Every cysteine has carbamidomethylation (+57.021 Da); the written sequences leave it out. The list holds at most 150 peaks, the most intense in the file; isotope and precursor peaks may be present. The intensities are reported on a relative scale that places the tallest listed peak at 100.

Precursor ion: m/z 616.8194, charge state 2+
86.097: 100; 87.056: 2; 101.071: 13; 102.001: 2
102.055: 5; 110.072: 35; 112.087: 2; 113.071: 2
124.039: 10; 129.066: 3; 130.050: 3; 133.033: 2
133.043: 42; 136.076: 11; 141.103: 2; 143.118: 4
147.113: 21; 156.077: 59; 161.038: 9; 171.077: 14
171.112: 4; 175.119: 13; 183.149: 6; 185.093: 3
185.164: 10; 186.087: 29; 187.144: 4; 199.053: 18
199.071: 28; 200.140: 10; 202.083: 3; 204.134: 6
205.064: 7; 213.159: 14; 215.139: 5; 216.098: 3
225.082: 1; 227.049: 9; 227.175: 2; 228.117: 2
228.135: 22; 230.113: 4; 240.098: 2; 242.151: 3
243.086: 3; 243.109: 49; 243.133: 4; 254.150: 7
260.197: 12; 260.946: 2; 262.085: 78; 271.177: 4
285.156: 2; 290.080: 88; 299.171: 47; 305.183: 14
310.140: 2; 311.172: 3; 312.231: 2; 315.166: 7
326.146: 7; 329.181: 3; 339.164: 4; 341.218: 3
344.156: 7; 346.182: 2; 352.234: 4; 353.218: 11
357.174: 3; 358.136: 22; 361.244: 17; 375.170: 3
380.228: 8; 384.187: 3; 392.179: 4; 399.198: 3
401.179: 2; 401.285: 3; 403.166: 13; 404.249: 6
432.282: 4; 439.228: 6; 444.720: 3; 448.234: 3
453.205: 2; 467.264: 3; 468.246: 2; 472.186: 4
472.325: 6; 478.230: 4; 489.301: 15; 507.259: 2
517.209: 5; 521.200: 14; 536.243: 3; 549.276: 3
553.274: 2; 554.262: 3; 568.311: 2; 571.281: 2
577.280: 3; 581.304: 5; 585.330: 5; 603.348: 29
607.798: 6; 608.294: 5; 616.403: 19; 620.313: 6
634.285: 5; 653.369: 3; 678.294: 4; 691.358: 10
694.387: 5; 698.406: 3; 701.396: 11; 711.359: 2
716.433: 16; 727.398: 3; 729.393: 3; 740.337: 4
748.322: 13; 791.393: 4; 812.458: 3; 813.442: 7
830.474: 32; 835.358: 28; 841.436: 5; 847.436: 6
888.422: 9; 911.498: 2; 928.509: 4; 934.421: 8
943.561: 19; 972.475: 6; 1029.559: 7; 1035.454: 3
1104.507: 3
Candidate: CEININGATLK
Probability: 0.99
Bond coverage: 9 of 10 | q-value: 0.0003 | Neutral mass: 1231.624 Da
What each peak is:
mz,ion
86.097,imm. L/I
87.056,imm. N
102.055,imm. E
133.043,a1
147.113,y1
230.113,internal-GAT
243.109,internal-NGA
260.197,y2
262.085,a2
285.156,internal-ING
290.080,b2
341.218,internal-INI
344.156,internal-NGAT
361.244,y3
375.170,a3
399.198,internal-NING
403.166,b3
432.282,y4
489.301,y5
517.209,b4
585.330,y6-H2O
603.348,y6
716.433,y7
812.458,y8-H2O
813.442,y8-NH3
830.474,y8
943.561,y9

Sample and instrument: Species of origin: Canis lupus familiaris. Conditions of this sample: strain: adipose-derived mesenchymal stem cells; material: secretome (conditioned culture medium); health: healthy donor; medium: serum-free DMEM low glucose, 48 h; extract: TCA/deoxycholate protein precipitation, trypsin digest. Enzymatic digestion was performed using trypsin. The instrument used was Q Exactive Plus.